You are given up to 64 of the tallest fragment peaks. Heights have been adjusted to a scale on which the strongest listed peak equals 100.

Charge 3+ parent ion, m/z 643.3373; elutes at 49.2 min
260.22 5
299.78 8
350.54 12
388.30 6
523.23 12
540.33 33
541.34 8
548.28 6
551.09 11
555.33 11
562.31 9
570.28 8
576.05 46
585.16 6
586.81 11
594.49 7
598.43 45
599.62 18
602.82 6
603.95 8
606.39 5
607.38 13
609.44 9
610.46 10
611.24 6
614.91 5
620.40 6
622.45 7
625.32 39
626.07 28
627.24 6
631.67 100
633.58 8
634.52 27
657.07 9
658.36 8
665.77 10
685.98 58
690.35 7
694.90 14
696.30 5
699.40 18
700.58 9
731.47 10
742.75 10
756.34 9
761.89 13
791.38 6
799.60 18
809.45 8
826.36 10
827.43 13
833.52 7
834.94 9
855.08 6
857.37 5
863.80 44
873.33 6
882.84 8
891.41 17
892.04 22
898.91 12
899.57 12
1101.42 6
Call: IAQNLSETDEQTPLQIK
Confidence in the match: firm
Modified residues: none
Mass error: +0.1 ppm
Bonds covered: 9 of 16
Precursor neutral mass: 1926.990 Da
Order not shown by the fragments: I1-L5, S6-E7, D9-E10, P13-L14
Assignments:
ion	m/z
y2	260.22
y5++	299.78
y6++	350.54
y3	388.30
b5-NH3	523.23
b5	540.33
b5 13C	541.34
y10++	586.81
y5	598.43
y5 13C	599.62
b11-H2O++	606.39
b6-H2O	609.44
b12-H2O++	657.07
b12++	665.77
y12-H2O++	685.98
y12++	694.90
y6	699.40
y6 13C	700.58
b7	756.34
b14-H2O++	761.89
y14-H2O++	799.60
y7-H2O	809.45
y7	827.43
b15++	834.94
b8	857.37
b16++	891.41
b10	1101.42

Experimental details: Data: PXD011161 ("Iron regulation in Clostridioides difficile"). Sample source (organism): Clostridioides difficile 050-P50-2011. The study examines how Clostridioides difficile adapts to iron limitation and what role the ferric uptake regulator Fur plays, using transcriptomics, proteomics and metabolomics. Wild type and a fur mutant were grown in minimal medium with low (0.2 µM) or high (15 µM) iron and harvested in exponential phase. Cells lysed by sonication in urea/thiourea/CHAPS buffer, acetone precipitation, SDS-PAGE with lanes cut into 10 slices, in-gel trypsin digestion; nanoLC (self-packed C18, 80 min acetic acid/acetonitrile gradient) on an Orbitrap Elite. Experimental condition: material: cells (cytoplasmic proteome); genotype: wild type; treatment: high iron; dose: 15 µM iron; time: exponential growth phase; medium: Clostridium difficile minimal medium (CDMM). Proteins were proteolysed with trypsin. Which instrument and fragmentation? LTQ Orbitrap Elite and CID. MS2 resolution: low (0.5 m/z tolerance).